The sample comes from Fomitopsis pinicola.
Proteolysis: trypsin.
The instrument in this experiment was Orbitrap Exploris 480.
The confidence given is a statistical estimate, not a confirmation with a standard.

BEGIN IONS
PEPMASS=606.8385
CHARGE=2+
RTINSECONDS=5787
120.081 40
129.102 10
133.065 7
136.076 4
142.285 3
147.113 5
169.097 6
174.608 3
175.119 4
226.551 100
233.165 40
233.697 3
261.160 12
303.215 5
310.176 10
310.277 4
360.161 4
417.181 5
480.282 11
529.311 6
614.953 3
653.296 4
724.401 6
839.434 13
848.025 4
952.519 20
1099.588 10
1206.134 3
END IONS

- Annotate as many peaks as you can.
  y1 +K at 147.11 | y2 +Y at 310.18 | y4 +GL at 480.28 | y6 +ML at 724.40 | y7 +D at 839.43 | y8 +L at 952.52 | y9 +F at 1099.59 | b2 +IF at 261.16 | y1-18 at 129.10 | a2 at 233.17 | internal LDM at 360.16 | internal DMLG at 417.18 | imm(F) at 120.08 | imm(Y) at 136.08

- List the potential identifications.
  IFLDMLGLYK (99%)

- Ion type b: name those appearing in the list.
  b2.